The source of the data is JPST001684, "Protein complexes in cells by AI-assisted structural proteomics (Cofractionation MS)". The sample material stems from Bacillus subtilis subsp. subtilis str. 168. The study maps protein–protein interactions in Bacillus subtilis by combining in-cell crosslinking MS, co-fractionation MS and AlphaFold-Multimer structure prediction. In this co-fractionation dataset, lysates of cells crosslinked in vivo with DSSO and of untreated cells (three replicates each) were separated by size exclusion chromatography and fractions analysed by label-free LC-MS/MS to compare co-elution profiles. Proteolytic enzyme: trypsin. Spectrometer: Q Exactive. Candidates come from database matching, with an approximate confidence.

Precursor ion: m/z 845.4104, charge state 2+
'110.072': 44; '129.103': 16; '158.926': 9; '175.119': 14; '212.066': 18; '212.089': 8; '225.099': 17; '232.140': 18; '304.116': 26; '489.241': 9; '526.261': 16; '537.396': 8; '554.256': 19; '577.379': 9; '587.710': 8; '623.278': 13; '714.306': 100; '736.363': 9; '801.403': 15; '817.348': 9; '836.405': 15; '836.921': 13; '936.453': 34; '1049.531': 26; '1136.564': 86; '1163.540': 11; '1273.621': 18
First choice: STDLHSLGQYVQEGR (99%)
Calculated monoisotopic mass: 1688.8118 Da | Error: -3.3 ppm | Backbone bonds with an ion: 8 of 14 | Protein match: Glucose-6-phosphate isomerase (pgi, P80860) | Species: Bacillus subtilis | Observed mass: 1688.806 Da | Residues whose order the peaks leave open: S1-D3, G8-V11, Q12-E13
Fragment matches:
175.119 y1
232.140 y2
489.241 y4
936.453 y8
1049.531 y9
1136.564 y10
1273.621 y11
304.116 b3
554.256 b5
623.278 b6-H2O
736.363 b7-H2O
526.261 a5
836.405 parent-H2O^2
225.099 int. HS
110.072 imm. H